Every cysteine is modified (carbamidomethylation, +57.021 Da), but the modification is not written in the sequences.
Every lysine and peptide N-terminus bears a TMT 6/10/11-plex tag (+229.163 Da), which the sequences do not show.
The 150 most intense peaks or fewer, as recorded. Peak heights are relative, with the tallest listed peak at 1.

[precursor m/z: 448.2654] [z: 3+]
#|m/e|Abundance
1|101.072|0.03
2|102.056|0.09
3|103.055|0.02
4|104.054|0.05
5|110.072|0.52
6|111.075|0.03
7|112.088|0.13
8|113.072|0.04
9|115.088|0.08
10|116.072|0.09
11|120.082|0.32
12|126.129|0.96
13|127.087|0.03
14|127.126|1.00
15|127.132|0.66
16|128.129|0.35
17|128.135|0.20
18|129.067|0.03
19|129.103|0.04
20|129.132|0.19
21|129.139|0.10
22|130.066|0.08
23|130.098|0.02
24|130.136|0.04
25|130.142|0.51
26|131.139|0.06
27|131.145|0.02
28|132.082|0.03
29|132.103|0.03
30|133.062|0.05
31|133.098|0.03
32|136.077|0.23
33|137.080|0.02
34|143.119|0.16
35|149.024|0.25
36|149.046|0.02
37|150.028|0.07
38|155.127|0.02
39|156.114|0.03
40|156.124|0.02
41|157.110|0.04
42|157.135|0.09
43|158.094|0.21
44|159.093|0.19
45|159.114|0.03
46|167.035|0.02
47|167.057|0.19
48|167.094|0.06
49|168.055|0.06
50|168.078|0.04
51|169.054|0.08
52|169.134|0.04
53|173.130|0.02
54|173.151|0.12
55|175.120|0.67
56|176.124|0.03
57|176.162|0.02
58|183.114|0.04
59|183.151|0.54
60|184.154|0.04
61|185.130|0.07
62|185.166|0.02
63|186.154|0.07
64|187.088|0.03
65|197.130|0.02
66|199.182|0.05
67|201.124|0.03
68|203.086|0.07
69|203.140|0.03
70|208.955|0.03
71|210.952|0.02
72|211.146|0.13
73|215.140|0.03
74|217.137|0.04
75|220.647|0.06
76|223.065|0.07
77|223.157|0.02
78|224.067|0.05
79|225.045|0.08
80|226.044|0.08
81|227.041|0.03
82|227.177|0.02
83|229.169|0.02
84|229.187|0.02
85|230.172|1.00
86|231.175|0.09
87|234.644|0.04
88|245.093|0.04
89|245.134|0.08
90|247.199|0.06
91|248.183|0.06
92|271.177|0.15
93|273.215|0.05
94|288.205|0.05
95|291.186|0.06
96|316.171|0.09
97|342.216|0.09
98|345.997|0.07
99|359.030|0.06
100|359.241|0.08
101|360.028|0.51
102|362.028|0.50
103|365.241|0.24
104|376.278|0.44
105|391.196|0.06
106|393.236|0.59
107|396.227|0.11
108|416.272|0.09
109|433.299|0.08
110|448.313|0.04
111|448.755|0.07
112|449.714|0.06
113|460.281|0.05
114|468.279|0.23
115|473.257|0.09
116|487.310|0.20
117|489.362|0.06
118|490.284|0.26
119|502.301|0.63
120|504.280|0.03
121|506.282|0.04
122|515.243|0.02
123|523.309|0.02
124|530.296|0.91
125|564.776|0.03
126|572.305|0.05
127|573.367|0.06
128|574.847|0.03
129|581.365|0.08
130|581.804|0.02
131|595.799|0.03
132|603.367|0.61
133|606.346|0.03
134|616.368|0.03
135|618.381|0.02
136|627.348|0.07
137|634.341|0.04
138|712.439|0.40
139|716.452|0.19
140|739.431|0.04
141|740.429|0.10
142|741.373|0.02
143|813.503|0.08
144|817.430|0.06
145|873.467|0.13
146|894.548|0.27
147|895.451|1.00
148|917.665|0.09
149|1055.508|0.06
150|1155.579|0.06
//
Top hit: YHPIIMALR (0.99)
Modifications: only the fixed ones
Molecular formula: C60[13C]4H104N15[15N]O13S
Theoretical neutral mass: 1341.7794 Da
Error: -3.7 ppm
Bond coverage: 8 of 8
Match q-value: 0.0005
Protein: 2-(1,2-epoxy-1,2-dihydrophenyl)acetyl-CoA isomerase (H16_A3593, Q0K5S0)
Residues: 85-93
Measured neutral mass: 1341.774 Da
Ions assigned: y1 (175.12), y2 (288.21), y3 (359.24), y4 (490.28), y5 (603.37), y6 (716.45), y7 (813.50), b1 (393.24), b2 (530.30), b3 (627.35), b4 (740.43), y1-H2O (157.11), y1-NH3 (158.09), y2-NH3 (271.18), y3-NH3 (342.22), y4-NH3 (473.26), a1 (365.24), a2 (502.30), a4 (712.44), internal IMA (316.17), immonium M (104.05), immonium H (110.07), immonium R-NH3 (112.09), immonium Y (136.08), intact tag (230.17), tag reporter (126.13), tag reporter (127.13), tag reporter (127.13), tag reporter (128.13), tag reporter (128.14), tag reporter (129.13), tag reporter (129.14), tag reporter (130.14), tag reporter (130.14), tag reporter (131.14), tag reporter (131.15), immonium H+i (111.08), immonium Y+i (137.08), y1+i (176.12), intact tag+i (231.18)

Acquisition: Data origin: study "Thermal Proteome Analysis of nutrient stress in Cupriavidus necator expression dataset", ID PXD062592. This one is from Cupriavidus necator H16. The protein sample was treated with trypsin for digestion. What were the spectra measured on? Q Exactive. Charge deconvolution was applied to those fragments whose charge was readable.